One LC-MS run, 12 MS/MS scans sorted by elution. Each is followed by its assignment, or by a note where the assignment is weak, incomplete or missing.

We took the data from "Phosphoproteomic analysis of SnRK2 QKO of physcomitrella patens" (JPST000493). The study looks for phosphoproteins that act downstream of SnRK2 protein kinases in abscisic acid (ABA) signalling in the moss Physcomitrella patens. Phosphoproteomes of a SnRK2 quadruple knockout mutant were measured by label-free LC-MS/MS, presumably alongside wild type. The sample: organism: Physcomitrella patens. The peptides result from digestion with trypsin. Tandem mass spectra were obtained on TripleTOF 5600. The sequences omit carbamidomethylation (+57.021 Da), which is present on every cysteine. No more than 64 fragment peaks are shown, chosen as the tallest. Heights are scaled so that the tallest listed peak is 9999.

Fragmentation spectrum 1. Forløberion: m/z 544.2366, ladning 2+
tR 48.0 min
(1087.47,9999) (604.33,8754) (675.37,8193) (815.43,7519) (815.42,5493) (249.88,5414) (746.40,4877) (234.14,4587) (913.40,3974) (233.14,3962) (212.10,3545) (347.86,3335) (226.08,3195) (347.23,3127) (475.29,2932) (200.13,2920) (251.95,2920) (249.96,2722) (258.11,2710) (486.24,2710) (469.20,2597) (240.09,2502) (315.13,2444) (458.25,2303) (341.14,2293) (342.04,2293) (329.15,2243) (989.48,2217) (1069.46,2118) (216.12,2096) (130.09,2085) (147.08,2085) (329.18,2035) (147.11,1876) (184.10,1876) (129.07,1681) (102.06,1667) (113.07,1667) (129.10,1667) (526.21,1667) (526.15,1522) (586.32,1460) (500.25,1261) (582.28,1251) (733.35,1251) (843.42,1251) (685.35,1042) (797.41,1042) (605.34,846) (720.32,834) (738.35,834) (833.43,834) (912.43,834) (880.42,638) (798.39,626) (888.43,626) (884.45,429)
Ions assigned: y1 +K at 147.11 | y2 +S at 234.14 | y3 +L at 347.23 | y4 +Q at 475.29 | y5 +E at 604.33 | y6 +A at 675.37 | y7 +A at 746.40 | y8 +S[+79.9663] at 913.40 | y5-H2O at 586.32 | y6-H2O++ at 329.18 | y8-H3PO4 at 815.43 | b4-H3PO4 at 315.13 | a2 at 147.08 | E immonium at 102.06
Top hit: SSS[+79.9663]AAEQLSK
Match confidence: 50%
Not ruled out: S[+79.9663]SSAAEQLSK - 25%; SS[+79.9663]SAAEQLSK - 25%
Positional isomers that this scan does not fully resolve.

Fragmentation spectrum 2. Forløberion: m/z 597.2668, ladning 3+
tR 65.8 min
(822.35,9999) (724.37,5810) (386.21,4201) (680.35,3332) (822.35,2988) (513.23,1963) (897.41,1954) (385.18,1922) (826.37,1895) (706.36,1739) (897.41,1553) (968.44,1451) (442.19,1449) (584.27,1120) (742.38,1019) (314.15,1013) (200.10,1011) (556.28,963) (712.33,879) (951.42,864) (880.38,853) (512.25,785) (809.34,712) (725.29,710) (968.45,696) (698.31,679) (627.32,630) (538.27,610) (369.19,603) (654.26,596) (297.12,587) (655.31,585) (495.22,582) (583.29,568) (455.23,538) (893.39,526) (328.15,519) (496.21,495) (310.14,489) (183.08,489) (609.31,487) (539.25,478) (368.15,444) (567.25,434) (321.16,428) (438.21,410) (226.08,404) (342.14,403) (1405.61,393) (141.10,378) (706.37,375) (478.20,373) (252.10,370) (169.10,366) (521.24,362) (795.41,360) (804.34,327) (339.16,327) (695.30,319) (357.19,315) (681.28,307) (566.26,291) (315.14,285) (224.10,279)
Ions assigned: y4 at 386.21 | y6 +TS[+79.9663] at 654.26 | y7 +A at 725.29 | y8 +P at 822.35 | y9 +A at 893.39 | y14 at 1405.61 | b2 +AQ at 200.10 | b3 +N at 314.15 | b4 +A at 385.18 | b7 +PTE at 712.33 | b8 +N at 826.37 | b9 +A at 897.41 | b10 +A at 968.44 | y4-NH3 at 369.19 | y5-H3PO4 at 455.23 | y6-H3PO4 at 556.28 | y7-H3PO4 at 627.32 | y8-H3PO4 at 724.37 | y8-H2O at 804.34 | y9-H3PO4 at 795.41 | b2-NH3 at 183.08 | b3-NH3 at 297.12 | b4-NH3 at 368.15 | b6-NH3 at 566.26 | b7-NH3 at 695.30 | b8-NH3 at 809.34 | b9-NH3 at 880.38 | b10-NH3 at 951.42 | a4 at 357.19 | internal-AP-CO at 141.10 | internal-AP at 169.10 | internal-PTE-H2O at 310.14 | internal-PTE at 328.15 | internal-PTEN at 442.19 | internal-PTENA at 513.23 | internal-PTENAA at 584.27
Top hit: AQNAPTENAAPATS[+79.9663]PGGR
Match confidence: 98%
Calculated mass: 1788.7792 Da
Explained intensity: 69%
Stretches of unproven order: A1-Q2, P5-E7, T13-S14, P15-R18

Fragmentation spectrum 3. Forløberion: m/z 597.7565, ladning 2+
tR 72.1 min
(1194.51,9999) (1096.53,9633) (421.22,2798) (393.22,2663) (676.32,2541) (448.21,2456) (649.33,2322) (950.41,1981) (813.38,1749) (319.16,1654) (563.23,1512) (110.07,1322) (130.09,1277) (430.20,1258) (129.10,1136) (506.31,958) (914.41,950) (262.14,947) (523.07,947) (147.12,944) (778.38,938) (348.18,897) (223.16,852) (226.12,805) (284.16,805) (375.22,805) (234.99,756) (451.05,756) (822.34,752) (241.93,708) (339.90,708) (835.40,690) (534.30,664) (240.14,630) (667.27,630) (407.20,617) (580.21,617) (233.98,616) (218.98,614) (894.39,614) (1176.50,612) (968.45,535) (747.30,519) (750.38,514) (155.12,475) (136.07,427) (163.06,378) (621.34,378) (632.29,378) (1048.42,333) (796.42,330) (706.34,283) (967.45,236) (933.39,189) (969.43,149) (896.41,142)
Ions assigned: y1 +K at 147.12 | y2 +D at 262.14 | y3 +G at 319.16 | y4 +E at 448.21 | y5 +D at 563.23 | y6 +I at 676.32 | y7 +H at 813.38 | y7++ at 407.20 | y8 +T at 914.41 | b5 at 632.29 | b6 +D at 747.30 | b8 +EG at 933.39 | b9 +D at 1048.42 | y1-H2O at 129.10 | y4-H2O at 430.20 | y8-H2O at 896.41 | b3-H3PO4 at 284.16 | b4-H3PO4 at 421.22 | b5-H3PO4 at 534.30 | b6-H3PO4 at 649.33 | b7-H3PO4 at 778.38 | b8-H3PO4 at 835.40 | b9-H3PO4 at 950.41 | prec at 1194.51 | H immonium at 110.07
Top hit: S[+79.9663]LTHIDEGDK
Match confidence: 70%
Not ruled out: SLT[+79.9663]HIDEGDK - 25%
Positional isomers that this scan does not fully resolve.

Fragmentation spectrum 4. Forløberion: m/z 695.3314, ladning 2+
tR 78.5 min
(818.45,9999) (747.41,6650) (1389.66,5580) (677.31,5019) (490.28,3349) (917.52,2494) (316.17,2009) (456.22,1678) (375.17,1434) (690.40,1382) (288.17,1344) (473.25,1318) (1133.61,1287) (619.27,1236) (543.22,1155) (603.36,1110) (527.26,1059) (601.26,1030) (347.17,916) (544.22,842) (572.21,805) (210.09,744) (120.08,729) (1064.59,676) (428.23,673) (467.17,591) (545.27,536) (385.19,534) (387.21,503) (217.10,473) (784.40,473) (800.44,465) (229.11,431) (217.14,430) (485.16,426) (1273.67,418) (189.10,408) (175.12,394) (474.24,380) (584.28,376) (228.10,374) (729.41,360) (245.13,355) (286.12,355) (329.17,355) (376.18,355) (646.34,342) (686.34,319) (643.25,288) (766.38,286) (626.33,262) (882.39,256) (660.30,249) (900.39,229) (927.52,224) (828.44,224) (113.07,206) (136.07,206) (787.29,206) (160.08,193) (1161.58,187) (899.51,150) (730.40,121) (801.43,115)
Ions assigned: y1 +R at 175.12 | y4 +PFA at 490.28 | y5 +L at 603.36 | y6 +S at 690.40 | y7 +G at 747.41 | y8 +A at 818.45 | y9 +V at 917.52 | y10 +F at 1064.59 | b5 at 572.21 | b6 +A at 643.25 | b8 +GS at 787.29 | b9 +L at 900.39 | y4-NH3 at 473.25 | y7-H2O at 729.41 | y8-H2O at 800.44 | y8-NH3 at 801.43 | y9-H2O at 899.51 | y11-H3PO4 at 1133.61 | b3-H3PO4 at 228.10 | b4-H3PO4 at 375.17 | b5-H3PO4 at 474.24 | b6-H3PO4 at 545.27 | a5 at 544.22 | prec-H3PO4++ at 646.34 | prec at 1389.66 | internal-PF-CO at 217.14 | internal-PF at 245.13 | internal-PFA at 316.17 | F immonium at 120.08
Top hit: ASS[+79.9663]FVAGSLPFAR
Match confidence: 90%
Not ruled out: AS[+79.9663]SFVAGSLPFAR - 10%
Positional isomers that this scan does not fully resolve.
Calculated mass: 1388.6490 Da
Explained intensity: 66%
Stretches of unproven order: A1-S3, P10-A12

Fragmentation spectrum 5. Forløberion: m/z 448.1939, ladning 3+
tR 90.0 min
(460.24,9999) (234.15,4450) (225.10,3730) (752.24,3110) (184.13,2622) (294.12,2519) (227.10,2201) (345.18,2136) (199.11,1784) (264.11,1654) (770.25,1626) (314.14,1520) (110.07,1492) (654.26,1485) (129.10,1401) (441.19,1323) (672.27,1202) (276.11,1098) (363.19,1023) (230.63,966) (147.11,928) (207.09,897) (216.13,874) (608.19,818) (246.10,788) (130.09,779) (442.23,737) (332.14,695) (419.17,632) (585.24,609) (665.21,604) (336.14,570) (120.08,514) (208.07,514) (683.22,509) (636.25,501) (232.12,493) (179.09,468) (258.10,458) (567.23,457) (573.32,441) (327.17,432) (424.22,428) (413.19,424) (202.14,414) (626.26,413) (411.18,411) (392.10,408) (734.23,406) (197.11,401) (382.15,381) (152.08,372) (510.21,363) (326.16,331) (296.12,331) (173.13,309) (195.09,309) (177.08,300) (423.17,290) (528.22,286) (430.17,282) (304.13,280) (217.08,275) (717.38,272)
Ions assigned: y1 +K at 147.11 | y2 +S at 234.15 | y3 +E at 363.19 | y4 +P at 460.24 | y4++ at 230.63 | y5 +I at 573.32 | y7 +GS at 717.38 | b2 +SH at 225.10 | b3 +S[+79.9663] at 392.10 | b6 +FSG at 683.22 | b7 +S at 770.25 | y1-H2O at 129.10 | y1-NH3 at 130.09 | y2-H2O at 216.13 | y3-H2O at 345.18 | y4-H2O at 442.23 | b2-H2O at 207.09 | b3-H3PO4 at 294.12 | b4-H3PO4 at 441.19 | b5-H3PO4 at 528.22 | b5-H2O at 608.19 | b6-H3PO4 at 585.24 | b6-H2O at 665.21 | b7-H3PO4 at 672.27 | b7-H2O at 752.24 | a2 at 197.11 | internal-PE-CO at 199.11 | internal-PE at 227.10 | internal-PES-H2O at 296.12 | internal-PES at 314.14 | H immonium at 110.07 | F immonium at 120.08
Top hit: SHS[+79.9663]FSGSIPESK
Match confidence: 98%
Calculated mass: 1341.5602 Da
Explained intensity: 73%
Stretches of unproven order: S1-H2, F4-S5

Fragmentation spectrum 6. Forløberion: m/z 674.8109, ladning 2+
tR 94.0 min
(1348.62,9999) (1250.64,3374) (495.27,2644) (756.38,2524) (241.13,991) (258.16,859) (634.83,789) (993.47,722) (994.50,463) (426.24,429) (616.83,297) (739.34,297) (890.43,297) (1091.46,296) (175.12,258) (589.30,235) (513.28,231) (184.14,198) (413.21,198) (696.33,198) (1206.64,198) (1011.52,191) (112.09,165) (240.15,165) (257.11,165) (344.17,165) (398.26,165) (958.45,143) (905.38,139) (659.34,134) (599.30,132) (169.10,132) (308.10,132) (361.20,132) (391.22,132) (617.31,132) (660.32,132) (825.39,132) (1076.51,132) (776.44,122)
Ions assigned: y1 +R at 175.12 | y2 +W at 361.20 | y6 at 756.38 | y9 +PAS[+79.9663] at 1091.46 | b2 +TR at 258.16 | b4 +PA at 426.24 | y2-NH3 at 344.17 | y6-NH3 at 739.34 | y7-H3PO4 at 825.39 | y7-H2O at 905.38 | y7-H3PO4++ at 413.21 | b2-H2O at 240.15 | b2-NH3 at 241.13 | b5-H3PO4 at 495.27 | b9-H3PO4 at 890.43 | b10-H3PO4 at 1076.51 | prec at 1348.62
Top hit: TRPAS[+79.9663]PPSNWR
Match confidence: 98%
Calculated mass: 1347.6085 Da
Explained intensity: 70%
Stretches of unproven order: T1-R2, P3-A4, P6-N9

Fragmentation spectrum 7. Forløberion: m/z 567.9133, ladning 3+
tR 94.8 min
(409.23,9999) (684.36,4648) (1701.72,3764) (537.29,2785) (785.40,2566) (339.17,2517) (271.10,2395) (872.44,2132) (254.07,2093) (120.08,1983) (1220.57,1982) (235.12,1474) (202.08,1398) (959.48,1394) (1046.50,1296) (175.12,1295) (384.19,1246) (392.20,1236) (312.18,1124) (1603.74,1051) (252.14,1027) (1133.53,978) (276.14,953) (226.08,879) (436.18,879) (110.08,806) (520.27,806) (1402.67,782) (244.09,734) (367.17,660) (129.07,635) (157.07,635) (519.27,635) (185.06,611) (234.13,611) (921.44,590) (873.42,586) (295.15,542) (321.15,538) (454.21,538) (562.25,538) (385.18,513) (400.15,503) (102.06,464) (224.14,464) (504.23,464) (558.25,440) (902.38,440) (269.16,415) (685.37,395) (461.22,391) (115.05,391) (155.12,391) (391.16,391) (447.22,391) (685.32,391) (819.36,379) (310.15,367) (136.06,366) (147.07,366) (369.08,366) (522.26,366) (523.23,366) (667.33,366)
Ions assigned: y1 +R at 175.12 | y2 +H at 312.18 | y3 +P at 409.23 | y4 +Q at 537.29 | y5 +F at 684.36 | y6 +T at 785.40 | y7 +S at 872.44 | y8 +S at 959.48 | y9 +S at 1046.50 | y10 +S at 1133.53 | y11 +S at 1220.57 | y12++ +L at 667.33 | b2 +SN at 202.08 | b3 +S[+79.9663] at 369.08 | y2-NH3 at 295.15 | y3-NH3 at 392.20 | y4-NH3 at 520.27 | y13-H3PO4 at 1402.67 | b2-NH3 at 185.06 | b3-H3PO4 at 271.10 | b4-H3PO4 at 384.19 | b6-H3PO4 at 558.25 | prec at 1701.72 | internal-PH at 235.12 | F immonium at 120.08
Top hit: SNS[+79.9663]LSSSSSTFQPHR
Match confidence: 99%
Calculated mass: 1700.7155 Da
Explained intensity: 65%
Stretches of unproven order: S1-N2

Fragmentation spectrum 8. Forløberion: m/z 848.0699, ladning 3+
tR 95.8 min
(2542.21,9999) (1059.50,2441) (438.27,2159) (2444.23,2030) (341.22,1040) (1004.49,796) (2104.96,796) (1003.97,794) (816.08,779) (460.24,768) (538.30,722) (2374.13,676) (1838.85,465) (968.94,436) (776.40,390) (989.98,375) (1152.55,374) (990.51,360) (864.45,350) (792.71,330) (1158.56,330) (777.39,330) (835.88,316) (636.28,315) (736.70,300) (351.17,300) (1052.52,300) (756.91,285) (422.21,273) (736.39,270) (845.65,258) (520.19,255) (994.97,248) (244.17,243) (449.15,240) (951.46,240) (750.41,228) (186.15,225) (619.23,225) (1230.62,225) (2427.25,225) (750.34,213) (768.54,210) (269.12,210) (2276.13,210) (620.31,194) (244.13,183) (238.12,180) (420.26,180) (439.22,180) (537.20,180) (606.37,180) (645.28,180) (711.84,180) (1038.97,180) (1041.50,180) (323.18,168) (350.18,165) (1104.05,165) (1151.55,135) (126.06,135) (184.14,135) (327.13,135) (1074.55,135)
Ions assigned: y2 +PK at 244.17 | y3 +P at 341.22 | y4 +P at 438.27 | y6 +PA at 606.37 | y20++ at 1104.05 | y21 +S[+79.9663] at 2374.13 | b17++ at 968.94 | b19 +PA at 2104.96 | y4-H2O at 420.26 | y21-H3PO4 at 2276.13 | b3-H3PO4 at 238.12 | b6-H3PO4 at 620.31 | b17-H3PO4 at 1838.85 | b19-H3PO4++ at 1003.97 | b20-H3PO4++ at 1052.52 | prec at 2542.21
Top hit: APS[+79.9663]PERSPEPERAPEPEPAPPPK
Match confidence: 65%
Not ruled out: APSPERS[+79.9663]PEPERAPEPEPAPPPK - 25%
Positional isomers that this scan does not fully resolve.

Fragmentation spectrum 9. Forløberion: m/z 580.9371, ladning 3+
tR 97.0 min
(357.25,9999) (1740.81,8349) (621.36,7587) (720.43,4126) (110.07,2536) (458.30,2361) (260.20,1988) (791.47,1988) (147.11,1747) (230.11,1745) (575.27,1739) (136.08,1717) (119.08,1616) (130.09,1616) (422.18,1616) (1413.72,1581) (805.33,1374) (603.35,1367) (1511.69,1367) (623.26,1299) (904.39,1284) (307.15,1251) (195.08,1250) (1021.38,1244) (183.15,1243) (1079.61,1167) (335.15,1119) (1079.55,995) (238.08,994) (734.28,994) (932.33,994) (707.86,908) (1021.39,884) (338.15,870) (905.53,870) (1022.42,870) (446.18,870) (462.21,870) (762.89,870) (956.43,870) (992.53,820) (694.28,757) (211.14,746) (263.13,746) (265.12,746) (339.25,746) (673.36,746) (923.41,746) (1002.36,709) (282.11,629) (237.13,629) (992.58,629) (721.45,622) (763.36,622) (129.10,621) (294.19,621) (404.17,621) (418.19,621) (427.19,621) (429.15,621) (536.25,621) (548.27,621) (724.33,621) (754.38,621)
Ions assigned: y1 +K at 147.11 | y2 +L at 260.20 | y3 +P at 357.25 | y5 +YT at 621.36 | y6 +V at 720.43 | y7 +A at 791.47 | y9 +SN at 992.53 | y14 at 1511.69 | b2 +TQ at 230.11 | b10 at 1021.38 | y1-H2O at 129.10 | y1-NH3 at 130.09 | y5-H2O at 603.35 | y14-H3PO4 at 1413.72 | b9-H2O at 932.33 | b10-H3PO4 at 923.41 | b10-H3PO4++ at 462.21 | prec-NH3+++ at 575.27 | prec at 1740.81 | internal-YT-CO at 237.13 | internal-YT at 265.12 | H immonium at 110.07 | Y immonium at 136.08
Top hit: TQS[+79.9663]GAHSSNAVYTPLK
Match confidence: 65%
Not ruled out: TQSGAHS[+79.9663]SNAVYTPLK - 25%; TQSGAHSS[+79.9663]NAVYTPLK - 5%
Positional isomers that this scan does not fully resolve.

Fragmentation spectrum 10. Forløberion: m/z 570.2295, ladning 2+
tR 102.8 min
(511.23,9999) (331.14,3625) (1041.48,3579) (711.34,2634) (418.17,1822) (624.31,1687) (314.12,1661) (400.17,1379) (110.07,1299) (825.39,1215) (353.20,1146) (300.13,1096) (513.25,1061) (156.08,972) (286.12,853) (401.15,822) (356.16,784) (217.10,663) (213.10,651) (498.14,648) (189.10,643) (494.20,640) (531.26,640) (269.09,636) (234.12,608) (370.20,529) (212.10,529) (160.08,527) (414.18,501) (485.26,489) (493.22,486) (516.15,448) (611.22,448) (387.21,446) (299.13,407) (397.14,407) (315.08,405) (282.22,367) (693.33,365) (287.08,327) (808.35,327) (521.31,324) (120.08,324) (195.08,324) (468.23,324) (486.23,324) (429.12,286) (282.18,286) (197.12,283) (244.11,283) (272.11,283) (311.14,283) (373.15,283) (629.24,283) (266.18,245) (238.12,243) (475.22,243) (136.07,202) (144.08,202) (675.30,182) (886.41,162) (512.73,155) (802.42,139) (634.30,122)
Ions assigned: y5 at 624.31 | y6 +S at 711.34 | y7 +N at 825.39 | b2 +S[+79.9663]F at 315.08 | b4 +NS at 516.15 | y6-H2O at 693.33 | y7-NH3 at 808.35 | b2-H3PO4 at 217.10 | b3-H3PO4 at 331.14 | b4-H3PO4 at 418.17 | b4-H2O at 498.14 | a2 at 287.08 | F immonium at 120.08
Top hit: S[+79.9663]FNSRSSM[+15.9949]K
Match confidence: 85%
Calculated mass: 1138.4478 Da
Explained intensity: 27%
Stretches of unproven order: S1-F2, R5-K9

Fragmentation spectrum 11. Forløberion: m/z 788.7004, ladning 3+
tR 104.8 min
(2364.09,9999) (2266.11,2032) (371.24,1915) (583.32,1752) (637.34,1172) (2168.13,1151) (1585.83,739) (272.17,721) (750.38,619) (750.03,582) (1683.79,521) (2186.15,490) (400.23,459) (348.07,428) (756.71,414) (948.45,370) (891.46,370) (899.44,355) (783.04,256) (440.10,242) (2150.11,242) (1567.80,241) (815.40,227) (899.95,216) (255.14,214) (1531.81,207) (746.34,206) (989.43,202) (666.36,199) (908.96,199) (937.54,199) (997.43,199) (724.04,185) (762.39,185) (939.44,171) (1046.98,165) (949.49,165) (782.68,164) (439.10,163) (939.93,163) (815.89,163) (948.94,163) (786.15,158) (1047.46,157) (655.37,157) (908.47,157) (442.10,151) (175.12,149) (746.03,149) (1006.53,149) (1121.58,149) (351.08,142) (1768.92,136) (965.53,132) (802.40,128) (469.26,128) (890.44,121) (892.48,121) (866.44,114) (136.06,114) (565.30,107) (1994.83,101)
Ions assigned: y1 +R at 175.12 | y2 +P at 272.17 | y3 +V at 371.24 | y5 +PD at 583.32 | y8 +PQT[+79.9663] at 989.43 | y15++ at 815.40 | b4 at 400.23 | b18++ at 939.93 | b19++ +D at 997.43 | b20++ +V at 1046.98 | y2-NH3 at 255.14 | y5-H2O at 565.30 | y6-H3PO4 at 666.36 | y8-H3PO4 at 891.46 | y15-H3PO4 at 1531.81 | b7-H3PO4 at 637.34 | b13-H3PO4 at 1121.58 | b17-H3PO4 at 1683.79 | b19-H3PO4++ at 948.45 | prec-NH3+++ at 783.04 | prec at 2364.09
Top hit: VGSRPGT[+79.9663]PGGVSSRPQT[+79.9663]PDVPR
Match confidence: 65%
Not ruled out: VGSRPGTPGGVSS[+79.9663]RPQT[+79.9663]PDVPR - 10%; VGSRPGTPGGVS[+79.9663]SRPQT[+79.9663]PDVPR - 10%
Positional isomers that this scan does not fully resolve.

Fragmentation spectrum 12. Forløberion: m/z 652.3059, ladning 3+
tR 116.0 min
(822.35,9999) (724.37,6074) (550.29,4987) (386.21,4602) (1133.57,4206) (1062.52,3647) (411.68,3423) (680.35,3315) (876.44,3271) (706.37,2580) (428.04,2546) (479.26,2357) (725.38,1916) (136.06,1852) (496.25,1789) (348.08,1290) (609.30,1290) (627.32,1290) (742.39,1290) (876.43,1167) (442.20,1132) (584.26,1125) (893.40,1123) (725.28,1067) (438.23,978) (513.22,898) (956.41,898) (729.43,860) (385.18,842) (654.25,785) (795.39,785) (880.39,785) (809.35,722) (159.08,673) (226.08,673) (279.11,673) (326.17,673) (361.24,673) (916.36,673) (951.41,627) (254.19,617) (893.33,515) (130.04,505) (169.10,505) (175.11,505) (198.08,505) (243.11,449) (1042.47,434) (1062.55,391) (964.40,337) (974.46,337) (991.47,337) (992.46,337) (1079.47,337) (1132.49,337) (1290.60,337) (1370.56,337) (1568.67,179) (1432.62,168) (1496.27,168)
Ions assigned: y8 at 991.47 | y8++ at 496.25 | y9 +A at 1062.52 | y10 +A at 1133.57 | b7 at 822.35 | b7++ at 411.68 | b8 +A at 893.40 | b10 +AD at 1079.47 | y8-NH3 at 974.46 | b7-H3PO4 at 724.37 | a2 at 159.08
Top hit: EGLQAS[+79.9663]RAADYSFGKFK
Match confidence: 50%